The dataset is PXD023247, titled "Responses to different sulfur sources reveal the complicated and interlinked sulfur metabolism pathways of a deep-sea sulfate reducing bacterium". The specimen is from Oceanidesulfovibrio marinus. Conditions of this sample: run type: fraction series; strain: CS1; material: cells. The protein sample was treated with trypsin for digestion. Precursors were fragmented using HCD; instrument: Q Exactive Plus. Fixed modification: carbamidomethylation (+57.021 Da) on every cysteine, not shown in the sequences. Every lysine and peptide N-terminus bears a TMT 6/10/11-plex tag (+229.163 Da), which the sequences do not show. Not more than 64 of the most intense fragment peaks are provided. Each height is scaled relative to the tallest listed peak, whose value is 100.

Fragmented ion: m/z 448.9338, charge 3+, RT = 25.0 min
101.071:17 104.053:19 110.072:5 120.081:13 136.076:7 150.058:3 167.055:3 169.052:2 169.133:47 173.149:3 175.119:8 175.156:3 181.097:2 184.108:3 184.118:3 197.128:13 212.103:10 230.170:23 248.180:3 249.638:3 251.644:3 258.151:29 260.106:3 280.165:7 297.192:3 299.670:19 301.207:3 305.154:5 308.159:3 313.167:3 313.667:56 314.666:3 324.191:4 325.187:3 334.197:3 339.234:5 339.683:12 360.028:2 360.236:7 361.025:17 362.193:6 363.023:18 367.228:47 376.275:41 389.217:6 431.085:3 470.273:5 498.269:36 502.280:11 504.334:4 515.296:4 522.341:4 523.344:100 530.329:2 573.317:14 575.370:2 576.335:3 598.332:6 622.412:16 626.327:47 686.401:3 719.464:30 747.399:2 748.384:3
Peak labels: imm. Q = 101.07; imm. M = 104.05; imm. H = 110.07; imm. F = 120.08; int PV-CO = 169.13; b1++ = 184.12; int PV = 197.13; whole tag = 230.17; b2++ = 249.64; int MQ = 260.11; b3-NH3++ = 305.15; b3++ = 313.67; int QPV = 325.19; a1 = 339.23; y4++ = 360.24; b4++ = 362.19; b1 = 367.23; y1 = 376.28; a2 = 470.27; b2 = 498.27; y2 = 523.34; a3 = 598.33; y3 = 622.41; b3 = 626.33; y4 = 719.46
Sequences that fit: {"HMQPVFK": "98%"}
Mods: only the fixed ones; Chemical formula: C57[13C]8H103N13[15N]2O13S; Calculated mass: 1343.7790 Da; Precursor mass error: +0.5 ppm; Matched intensity: 70%; Backbone bonds with an ion: 6 of 6; Termini: one end was not made by the enzyme